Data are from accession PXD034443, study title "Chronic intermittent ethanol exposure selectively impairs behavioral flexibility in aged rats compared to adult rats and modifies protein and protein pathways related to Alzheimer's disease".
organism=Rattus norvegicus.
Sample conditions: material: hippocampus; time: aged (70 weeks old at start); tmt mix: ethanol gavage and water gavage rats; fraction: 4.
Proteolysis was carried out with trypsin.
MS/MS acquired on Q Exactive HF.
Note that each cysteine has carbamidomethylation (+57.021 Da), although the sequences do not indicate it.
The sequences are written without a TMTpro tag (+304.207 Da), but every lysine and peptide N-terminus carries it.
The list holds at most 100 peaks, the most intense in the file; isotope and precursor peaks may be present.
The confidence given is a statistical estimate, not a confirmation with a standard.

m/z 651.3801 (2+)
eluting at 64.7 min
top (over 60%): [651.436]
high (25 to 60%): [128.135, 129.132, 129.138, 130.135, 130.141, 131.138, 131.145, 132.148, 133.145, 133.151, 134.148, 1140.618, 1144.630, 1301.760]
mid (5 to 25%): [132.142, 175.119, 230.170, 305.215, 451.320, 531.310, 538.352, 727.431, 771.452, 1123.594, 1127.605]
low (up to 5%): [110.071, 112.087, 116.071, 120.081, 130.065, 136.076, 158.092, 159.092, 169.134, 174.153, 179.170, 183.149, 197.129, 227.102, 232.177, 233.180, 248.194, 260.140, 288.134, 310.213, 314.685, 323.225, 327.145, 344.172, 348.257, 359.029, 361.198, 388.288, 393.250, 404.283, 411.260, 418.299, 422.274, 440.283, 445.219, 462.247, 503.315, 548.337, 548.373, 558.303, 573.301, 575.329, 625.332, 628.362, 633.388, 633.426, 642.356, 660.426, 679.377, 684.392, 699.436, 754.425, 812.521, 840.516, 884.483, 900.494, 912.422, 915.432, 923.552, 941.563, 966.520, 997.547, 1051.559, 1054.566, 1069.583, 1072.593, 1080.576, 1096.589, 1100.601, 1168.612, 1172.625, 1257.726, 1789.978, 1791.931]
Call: PEPVITWR
Conf.: 99%
Mods: only the fixed ones | Calculated mass: 1300.7464 Da | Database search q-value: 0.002 | Source protein: Limbic system-associated membrane protein (Lsamp, Q62813) | Protein positions: 159-166 | Neutral mass: 1300.746 Da
Fragment ions:
tag reporter 128.14
parent 1301.76
tag reporter 129.13
tag reporter 130.14
tag reporter 133.15
tag reporter 132.15
tag reporter 130.14
tag reporter 129.14
tag reporter 134.15
tag reporter 131.15
tag reporter 133.15
tag reporter 131.14
tag reporter 132.14
y6 771.45
y1 175.12
b4 727.43
tag ion 305.22
b2 531.31
b5 840.52
Imm-W 159.09
b6 941.56
y2-NH3 344.17
a4 699.44
y6-NH3 754.43
b6-H2O 923.55
y3-NH3 445.22
y3 462.25
y1-NH3 158.09
a2 503.32
y2 361.20
y7 900.49
y4 575.33
y4-NH3 558.30
a5 812.52
Imm-R-NH3 112.09
b3 628.36